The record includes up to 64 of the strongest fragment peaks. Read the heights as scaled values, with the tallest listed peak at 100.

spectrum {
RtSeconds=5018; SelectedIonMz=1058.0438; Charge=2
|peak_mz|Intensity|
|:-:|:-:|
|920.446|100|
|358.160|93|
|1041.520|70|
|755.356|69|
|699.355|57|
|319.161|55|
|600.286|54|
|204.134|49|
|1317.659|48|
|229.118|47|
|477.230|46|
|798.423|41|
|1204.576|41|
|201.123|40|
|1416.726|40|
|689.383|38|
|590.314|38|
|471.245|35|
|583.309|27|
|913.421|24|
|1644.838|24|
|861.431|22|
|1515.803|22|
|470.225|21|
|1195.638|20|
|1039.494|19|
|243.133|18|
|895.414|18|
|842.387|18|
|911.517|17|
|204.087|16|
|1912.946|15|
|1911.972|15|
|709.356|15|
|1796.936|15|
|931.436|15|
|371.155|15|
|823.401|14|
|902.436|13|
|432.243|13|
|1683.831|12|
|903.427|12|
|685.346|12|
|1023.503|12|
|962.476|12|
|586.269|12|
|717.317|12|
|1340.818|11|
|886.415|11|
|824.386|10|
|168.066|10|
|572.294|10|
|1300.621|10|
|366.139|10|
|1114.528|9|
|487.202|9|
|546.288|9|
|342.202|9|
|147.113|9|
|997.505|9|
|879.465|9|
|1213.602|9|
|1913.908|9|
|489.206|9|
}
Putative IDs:
- DLEIEVVLFHPNYNIN(+0.98)GK | firm
Chemical formula: C97H147N23O30; Monoisotopic mass: 2114.0684 Da; Precursor error: +2.2 ppm; Backbone bonds with an ion: 15 of 17; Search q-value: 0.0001; Taxon: Homo sapiens
Fragment matches:
- y1 +K, 147.113
- y2 +G, 204.134
- y3 +N(+0.98), 319.161
- y4 +I, 432.243
- y5 +N, 546.288
- y6 +Y, 709.356
- y7 +N, 823.401
- y8 +P, 920.446
- y10 +FH, 1204.576
- y11 +L, 1317.659
- y12 +V, 1416.726
- y13 +V, 1515.803
- y14 +E, 1644.838
- y15²⁺ +I, 879.465
- b2 +DL, 229.118
- b3 +E, 358.160
- b4 +I, 471.245
- b5 +E, 600.286
- b6 +V, 699.355
- b7 +V, 798.423
- b10 +LFH, 1195.638
- b14, 1683.831
- b15 +I, 1796.936
- y8-NH3, 903.427
- y11-NH3, 1300.621
- a2, 201.123
- a5, 572.294
- int LE, 243.133
- int IEV, 342.202
- int PNYN, 489.206
- int PNYNIN(+0.98), 717.317

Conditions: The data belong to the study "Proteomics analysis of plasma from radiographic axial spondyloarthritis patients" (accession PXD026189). Species sampled: Homo sapiens. Sample conditions: material: depleted plasma; treatment: adalimumab; clinical group: axial spondyloarthritis, non-responder. Digestion: trypsin. The instrument used was Q Exactive HF.